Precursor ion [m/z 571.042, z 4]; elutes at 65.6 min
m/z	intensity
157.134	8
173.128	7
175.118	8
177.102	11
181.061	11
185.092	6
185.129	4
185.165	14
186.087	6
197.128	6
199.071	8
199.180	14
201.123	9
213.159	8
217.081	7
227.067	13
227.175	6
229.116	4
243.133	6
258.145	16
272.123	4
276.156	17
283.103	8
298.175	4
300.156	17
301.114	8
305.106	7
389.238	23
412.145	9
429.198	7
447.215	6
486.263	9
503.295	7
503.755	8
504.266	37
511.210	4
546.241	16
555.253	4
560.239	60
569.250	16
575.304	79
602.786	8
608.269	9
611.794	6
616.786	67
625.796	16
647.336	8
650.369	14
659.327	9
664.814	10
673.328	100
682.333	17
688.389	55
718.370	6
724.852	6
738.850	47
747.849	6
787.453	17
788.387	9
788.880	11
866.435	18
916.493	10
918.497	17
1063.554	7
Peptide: EDGQVADREHLLMVLADLEK, probability 0.90
PTMs: none; Elemental formula: C97H161N27O34S; Matched intensity: 75%; Cleavages seen: 9 of 19; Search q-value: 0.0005; Species: Psylliodes chrysocephalus; Order not fixed by the main ion series: E1-H10, E19-K20
Identified fragments:
157.134	int LA-CO
185.129	int LA
185.165	int VL-CO
186.087	int GQ
199.180	int LL-CO
201.123	int DL-CO
213.159	int VL
217.081	a2
227.067	b2-H2O
227.175	int LL
229.116	int DL
243.133	int LE
258.145	y2-H2O
276.156	y2
300.156	int LAD
301.114	int DGQ
389.238	y3
412.145	b4-H2O
429.198	int ADLE
504.266	y4
511.210	b5-H2O
560.239	b10-H2O(2+)
569.250	b10(2+)
575.304	y5
616.786	b11-H2O(2+)
625.796	b11(2+)
673.328	b12-H2O(2+)
682.333	b12(2+)
688.389	y6
738.850	b13-H2O(2+)
747.849	b13(2+)
787.453	y7
788.387	b14-H2O(2+)
788.880	b14-NH3(2+)
918.497	y8

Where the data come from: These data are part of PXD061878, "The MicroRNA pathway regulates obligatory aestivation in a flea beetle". Taxon: Psylliodes chrysocephalus. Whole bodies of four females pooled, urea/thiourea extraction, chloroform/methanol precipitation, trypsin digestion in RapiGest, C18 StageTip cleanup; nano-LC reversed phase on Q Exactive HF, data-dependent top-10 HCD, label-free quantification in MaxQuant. Sample details: material: whole body, adult females (pool of 4). Enzyme used for proteolysis: trypsin. Ion dissociation was performed by HCD.